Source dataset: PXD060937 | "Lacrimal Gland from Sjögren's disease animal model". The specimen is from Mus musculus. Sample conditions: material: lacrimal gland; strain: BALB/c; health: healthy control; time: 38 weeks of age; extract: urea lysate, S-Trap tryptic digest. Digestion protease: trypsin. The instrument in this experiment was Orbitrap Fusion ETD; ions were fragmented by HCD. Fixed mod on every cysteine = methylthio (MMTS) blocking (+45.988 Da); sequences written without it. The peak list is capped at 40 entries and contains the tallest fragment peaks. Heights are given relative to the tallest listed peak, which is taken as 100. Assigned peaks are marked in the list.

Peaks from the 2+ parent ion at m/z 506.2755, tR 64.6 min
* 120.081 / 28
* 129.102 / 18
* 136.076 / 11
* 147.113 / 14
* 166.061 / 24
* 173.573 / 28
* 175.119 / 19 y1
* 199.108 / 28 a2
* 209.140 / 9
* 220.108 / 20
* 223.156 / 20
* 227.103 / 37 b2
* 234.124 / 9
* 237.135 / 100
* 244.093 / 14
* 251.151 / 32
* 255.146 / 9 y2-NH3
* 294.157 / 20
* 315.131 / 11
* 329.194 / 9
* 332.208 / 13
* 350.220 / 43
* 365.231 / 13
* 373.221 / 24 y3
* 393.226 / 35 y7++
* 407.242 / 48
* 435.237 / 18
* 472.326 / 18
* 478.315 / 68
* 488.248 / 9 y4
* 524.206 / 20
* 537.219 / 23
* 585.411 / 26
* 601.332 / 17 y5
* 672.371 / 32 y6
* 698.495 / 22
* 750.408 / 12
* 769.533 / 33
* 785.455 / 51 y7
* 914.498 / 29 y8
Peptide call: PELALDTPR
Estimated confidence: high, 99%
Calculated mass: 1010.5397 Da | Mass error: -3.2 ppm | Matched intensity: 29% | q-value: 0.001 | From protein: Programmed cell death protein 4 (Pdcd4, Q61823) | Peptide ends: one end was not made by the enzyme